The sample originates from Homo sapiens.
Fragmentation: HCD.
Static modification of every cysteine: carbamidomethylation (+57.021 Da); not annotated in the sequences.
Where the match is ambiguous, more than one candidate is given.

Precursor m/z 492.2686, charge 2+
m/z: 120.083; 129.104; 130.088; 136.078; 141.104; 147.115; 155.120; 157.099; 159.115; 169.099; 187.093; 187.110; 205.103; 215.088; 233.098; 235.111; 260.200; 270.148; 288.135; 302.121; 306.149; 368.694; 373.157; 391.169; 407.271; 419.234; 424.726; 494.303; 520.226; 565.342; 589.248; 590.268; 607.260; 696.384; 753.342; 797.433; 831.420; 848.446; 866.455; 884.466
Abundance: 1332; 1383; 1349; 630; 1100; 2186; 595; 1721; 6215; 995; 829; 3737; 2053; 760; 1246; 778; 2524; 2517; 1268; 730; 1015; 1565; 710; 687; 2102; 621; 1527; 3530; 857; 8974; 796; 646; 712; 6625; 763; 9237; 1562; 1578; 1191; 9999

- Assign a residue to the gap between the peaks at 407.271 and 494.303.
  The step is 87.032; serine (S) has residue mass 87.032 and matches it.

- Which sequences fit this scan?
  {"VSTMASFLK": "near certain"}

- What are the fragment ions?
  120.08 [immonium F]; 129.10 [y1-H2O]; 130.09 [y1-NH3]; 147.12 [y1]; 159.12 [a2]; 169.10 [b2-H2O]; 187.11 [b2]; 205.10 [int TM-CO]; 215.09 [int TM-H2O]; 233.10 [int TM]; 235.11 [int SF]; 260.20 [y2]; 270.15 [b3-H2O]; 306.15 [int ASF]; 391.17 [int STMA]; 407.27 [y3]; 419.23 [int ASFL]; 494.30 [y4]; 565.34 [y5]; 696.38 [y6]; 797.43 [y7]; 866.46 [y8-H2O]; 884.47 [y8]

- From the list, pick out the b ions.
  b2.

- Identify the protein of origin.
  Drebrin-like protein (DBNL, Q9UJU6), residues 101 to 109.

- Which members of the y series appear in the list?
  y1, y2, y3, y4, y5, y6, y7 and y8.

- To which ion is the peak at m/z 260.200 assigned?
  The ion y2 gives the peak at m/z 260.200; it corresponds to the last 2 residues (LK), charge 1+.